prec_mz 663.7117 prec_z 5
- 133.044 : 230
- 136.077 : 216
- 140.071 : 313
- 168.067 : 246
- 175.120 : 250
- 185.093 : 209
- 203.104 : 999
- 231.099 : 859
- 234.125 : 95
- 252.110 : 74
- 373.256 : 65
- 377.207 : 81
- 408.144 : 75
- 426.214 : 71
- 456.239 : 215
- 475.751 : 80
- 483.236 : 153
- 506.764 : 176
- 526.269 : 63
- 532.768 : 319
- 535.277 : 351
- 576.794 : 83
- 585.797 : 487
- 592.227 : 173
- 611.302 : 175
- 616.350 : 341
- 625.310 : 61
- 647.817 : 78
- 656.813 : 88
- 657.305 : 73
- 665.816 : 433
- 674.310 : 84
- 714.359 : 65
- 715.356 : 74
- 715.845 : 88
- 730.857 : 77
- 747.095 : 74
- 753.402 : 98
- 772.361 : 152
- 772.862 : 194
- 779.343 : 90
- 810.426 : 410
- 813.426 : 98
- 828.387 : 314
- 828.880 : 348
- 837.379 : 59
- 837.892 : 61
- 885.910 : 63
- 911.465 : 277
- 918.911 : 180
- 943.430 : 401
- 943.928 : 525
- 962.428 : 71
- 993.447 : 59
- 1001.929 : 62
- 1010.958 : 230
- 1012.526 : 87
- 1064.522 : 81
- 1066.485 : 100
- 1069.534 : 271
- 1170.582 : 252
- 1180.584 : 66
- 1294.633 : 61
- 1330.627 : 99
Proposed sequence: TEVGYSHGIVHNPSYEDVC[+57.0215]TGTTGHNEVVR (prob. 99%)
Modifications: carbamidomethylation on C19
Elemental formula: C140H212N42O50S
Precursor mass error: +4.9 ppm
Backbone bonds with an ion: 18 of 29
Fragment matches: y1 (175.120) | y3 (373.256) | y5 (616.350) | y6 (753.402) | y6(2+) (377.207) | y7 (810.426) | y8 (911.465) | y8(2+) (456.239) | y9 (1012.526) | y9(2+) (506.764) | y10 (1069.534) | y10(2+) (535.277) | y11 (1170.582) | y11(2+) (585.797) | y12 (1330.627) | y12(2+) (665.816) | y13(2+) (715.356) | y14(2+) (772.862) | y15(2+) (837.379) | y16(2+) (918.911) | y17(2+) (962.428) | y18(2+) (1010.958) | y18(3+) (674.310) | b2 (231.099) | b11 (1180.584) | b12 (1294.633) | b12(2+) (647.817) | b16(2+) (885.910) | b17(2+) (943.430) | y10-18(2+) (526.269) | y11-18(2+) (576.794) | y12-18(2+) (656.813) | y12-17(2+) (657.305) | y15-18(2+) (828.387) | y15-17(2+) (828.880) | b14-18(2+) (730.857) | a2 (203.104) | int(PS) (185.093) | int(HN) (252.110) | int(YED) (408.144) | int(PSYED) (592.227) | immonium C(cam) (133.044) | immonium Y (136.077) | b17(2+) M+1 (943.928)

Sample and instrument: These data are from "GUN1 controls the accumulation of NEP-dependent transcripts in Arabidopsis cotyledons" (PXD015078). This sample is of Arabidopsis thaliana origin. Sample conditions: strain: Col-0; genotype: wild type; material: seedlings (cotyledons); treatment: lincomycin; time: 6 days after sowing; extract: soluble protein fraction. Digested with trypsin. Run on Q Exactive.